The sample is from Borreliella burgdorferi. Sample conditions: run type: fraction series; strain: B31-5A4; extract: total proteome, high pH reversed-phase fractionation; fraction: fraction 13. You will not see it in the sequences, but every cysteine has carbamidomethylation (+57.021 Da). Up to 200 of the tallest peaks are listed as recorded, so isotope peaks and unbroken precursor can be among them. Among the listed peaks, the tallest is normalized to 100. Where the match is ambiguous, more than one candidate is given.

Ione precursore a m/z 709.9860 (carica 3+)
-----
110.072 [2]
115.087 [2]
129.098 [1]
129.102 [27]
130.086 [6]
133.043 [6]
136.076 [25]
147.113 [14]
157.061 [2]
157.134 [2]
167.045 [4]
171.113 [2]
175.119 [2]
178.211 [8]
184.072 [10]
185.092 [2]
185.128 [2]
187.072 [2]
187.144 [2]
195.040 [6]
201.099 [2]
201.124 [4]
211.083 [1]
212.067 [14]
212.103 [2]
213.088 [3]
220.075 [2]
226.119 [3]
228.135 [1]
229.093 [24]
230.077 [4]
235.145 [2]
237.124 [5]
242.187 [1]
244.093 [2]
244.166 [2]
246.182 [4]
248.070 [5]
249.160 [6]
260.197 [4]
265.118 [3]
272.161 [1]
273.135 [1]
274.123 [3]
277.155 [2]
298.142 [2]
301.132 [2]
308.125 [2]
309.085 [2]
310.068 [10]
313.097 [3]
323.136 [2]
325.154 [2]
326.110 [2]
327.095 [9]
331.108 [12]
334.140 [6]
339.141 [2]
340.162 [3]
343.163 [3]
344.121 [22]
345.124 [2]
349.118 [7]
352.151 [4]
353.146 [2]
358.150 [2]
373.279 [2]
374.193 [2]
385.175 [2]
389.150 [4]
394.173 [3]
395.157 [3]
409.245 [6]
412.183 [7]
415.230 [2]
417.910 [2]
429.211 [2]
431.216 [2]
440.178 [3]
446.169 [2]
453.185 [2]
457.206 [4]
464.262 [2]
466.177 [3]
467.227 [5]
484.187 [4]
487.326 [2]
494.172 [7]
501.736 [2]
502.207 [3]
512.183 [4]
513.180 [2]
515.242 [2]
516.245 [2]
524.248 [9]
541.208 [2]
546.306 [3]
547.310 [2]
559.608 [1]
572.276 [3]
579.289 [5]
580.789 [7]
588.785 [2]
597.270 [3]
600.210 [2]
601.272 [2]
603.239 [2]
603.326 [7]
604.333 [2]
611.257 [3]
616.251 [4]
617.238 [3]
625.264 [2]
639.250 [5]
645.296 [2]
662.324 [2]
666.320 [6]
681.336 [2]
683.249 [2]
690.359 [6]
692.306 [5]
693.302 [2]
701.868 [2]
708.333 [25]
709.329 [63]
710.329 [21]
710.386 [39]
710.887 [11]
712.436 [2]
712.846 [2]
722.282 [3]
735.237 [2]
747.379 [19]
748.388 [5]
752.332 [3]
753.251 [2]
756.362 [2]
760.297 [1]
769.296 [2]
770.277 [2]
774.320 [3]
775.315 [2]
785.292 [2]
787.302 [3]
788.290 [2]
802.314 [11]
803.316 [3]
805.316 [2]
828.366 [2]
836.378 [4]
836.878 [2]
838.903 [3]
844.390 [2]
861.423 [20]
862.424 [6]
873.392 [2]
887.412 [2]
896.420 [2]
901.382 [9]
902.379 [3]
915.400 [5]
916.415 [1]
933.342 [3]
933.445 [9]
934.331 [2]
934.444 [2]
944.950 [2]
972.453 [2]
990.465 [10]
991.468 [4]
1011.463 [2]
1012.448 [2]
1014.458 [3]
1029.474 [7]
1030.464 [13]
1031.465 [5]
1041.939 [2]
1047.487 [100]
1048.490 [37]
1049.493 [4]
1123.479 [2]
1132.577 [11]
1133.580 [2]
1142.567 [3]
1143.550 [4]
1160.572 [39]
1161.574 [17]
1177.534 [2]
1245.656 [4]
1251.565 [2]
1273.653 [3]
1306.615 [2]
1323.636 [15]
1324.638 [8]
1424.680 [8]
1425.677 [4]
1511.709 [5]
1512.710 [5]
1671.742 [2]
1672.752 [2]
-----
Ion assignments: 110.072 [imm. H]; 129.102 [y1-H2O+]; 130.086 [y1-NH3+]; 133.043 [imm. C(cam)]; 136.076 [imm. Y]; 147.113 [y1+]; 171.113 [int IG]; 187.072 [int GE]; 201.099 [a2+]; 211.083 [b2-H2O+]; 212.067 [b2-NH3+]; 220.075 [int CS-CO]; 229.093 [b2+]; 230.077 [int ND]; 237.124 [int TY-CO]; 244.093 [int EN]; 246.182 [y2+]; 248.070 [int CS]; 249.160 [int YI-CO]; 265.118 [int TY]; 273.135 [int HY-CO]; 274.123 [int IC]; 277.155 [int YI]; 301.132 [int HY]; 326.110 [b3-H2O+]; 327.095 [b3-NH3+]; 331.108 [int CST-H2O]; 334.140 [int STY-H2O]; 339.141 [int GSGH]; 343.163 [int NDI]; 344.121 [b3+]; 345.124 [b3+ 13C]; 349.118 [int CST]; 352.151 [int STY]; 358.150 [int GHY]; 374.193 [y7++]; 389.150 [int DIC]; 409.245 [y3+]; 429.211 [a4+]; 431.216 [y8++]; 440.178 [b4-NH3+]; 457.206 [b4+]; 512.183 [int CSTY]; 513.180 [int CSTY 13C]; 515.242 [y10-H2O++]; 524.248 [y10++]; 546.306 [y4+]; 547.310 [y4+ 13C]; 572.276 [y11-NH3++]; 580.789 [y11++]; 600.210 [b5-NH3+]; 603.326 [y5+]; 604.333 [y5+ 13C]; 617.238 [b5+]; 662.324 [y12++]; 690.359 [y6+]; 712.846 [y13++]; 747.379 [y7+]; 748.388 [y7+ 13C]; 756.362 [y14++]; 787.302 [b7-H2O+]; 788.290 [b7-NH3+]; 805.316 [b7+]; 836.378 [y15++]; 836.878 [y15++ 13C]; 844.390 [y8-NH3+]; 861.423 [y8+]; 862.424 [y8+ 13C]; 972.453 [y9-H2O+]; 990.465 [y9+]; 991.468 [y9+ 13C]; 1029.474 [y10-H2O+]; 1030.464 [y10-NH3+]; 1031.465 [y10-NH3+ 13C]; 1047.487 [y10+]; 1048.490 [y10+ 13C]; 1049.493 [y10+ 13C2]; 1142.567 [y11-H2O+]; 1143.550 [y11-NH3+]; 1160.572 [y11+]; 1161.574 [y11+ 13C]; 1306.615 [y12-NH3+]; 1323.636 [y12+]; 1324.638 [y12+ 13C]; 1424.680 [y13+]; 1425.677 [y13+ 13C]; 1511.709 [y14+]; 1512.710 [y14+ 13C]; 1671.742 [y15+]; 1672.752 [y15+ 13C]
Possible peptides: {"NNDICSTYIGENGSGHYVK": "near certain"}
Error: +1.6 ppm | Backbone bonds with an ion: 17 of 18 | Precursor neutral mass: 2126.936 Da | Order not shown by the fragments: none